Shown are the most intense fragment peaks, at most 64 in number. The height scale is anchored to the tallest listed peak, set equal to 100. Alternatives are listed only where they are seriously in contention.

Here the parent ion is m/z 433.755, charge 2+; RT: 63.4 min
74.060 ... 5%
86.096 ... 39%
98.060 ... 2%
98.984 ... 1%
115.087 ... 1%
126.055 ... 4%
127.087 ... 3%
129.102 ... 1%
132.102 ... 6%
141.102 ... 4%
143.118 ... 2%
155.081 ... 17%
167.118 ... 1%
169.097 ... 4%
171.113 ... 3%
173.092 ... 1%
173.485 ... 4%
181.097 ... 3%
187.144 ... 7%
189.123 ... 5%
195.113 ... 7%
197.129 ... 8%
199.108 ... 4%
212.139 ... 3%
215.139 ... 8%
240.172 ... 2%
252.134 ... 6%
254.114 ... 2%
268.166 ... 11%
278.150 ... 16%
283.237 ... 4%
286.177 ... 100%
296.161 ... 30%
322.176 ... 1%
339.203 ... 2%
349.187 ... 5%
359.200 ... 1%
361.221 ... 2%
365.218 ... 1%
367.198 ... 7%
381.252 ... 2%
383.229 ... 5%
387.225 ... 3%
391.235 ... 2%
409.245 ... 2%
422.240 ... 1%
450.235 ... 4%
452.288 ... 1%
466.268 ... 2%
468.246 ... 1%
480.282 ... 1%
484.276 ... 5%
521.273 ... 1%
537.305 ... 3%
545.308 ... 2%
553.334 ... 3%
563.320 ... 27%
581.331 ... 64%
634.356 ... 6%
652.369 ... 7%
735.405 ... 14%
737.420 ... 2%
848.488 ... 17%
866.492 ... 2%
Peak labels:
ion	m/z
y1	132.102
y2	189.123
y4	387.225
y5	484.276
y7	652.369
b2	215.139
b3	286.177
b4	383.229
b5	480.282
b6	581.331
b8	735.405
y2-H2O	171.113
y5-H2O	466.268
y7-H2O	634.356
b2-H2O	197.129
b3-H2O	268.166
b4-H2O	365.218
b6-H2O	563.320
a2	187.144
a5	452.288
a6	553.334
internal PG-CO	127.087
internal AP-CO	141.102
internal PG	155.081
internal PP-CO	167.118
internal AP	169.097
internal TA	173.092
internal PT-H2O	181.097
internal PP	195.113
internal PT	199.108
internal PPT-H2O	278.150
internal PPT	296.161
internal TAPP	367.198
internal PPTPG	450.235
T immonium	74.060
L/I immonium	86.096
Possible identities: {"ITAPPTPGI": "90%", "LTTAPPPGL": "5%"}
Mods: none; Matched intensity: 85%; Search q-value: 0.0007; From protein: Histone-lysine N-methyltransferase 2C (KMT2C, Q8NEZ4); Position in protein: 3629-3637; Protein's organism: Homo sapiens; Residues the ladder does not order: I1-T2

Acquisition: The sample comes from Homo sapiens. Proteolytic digestion was not part of the sample preparation. Spectra from Orbitrap Fusion.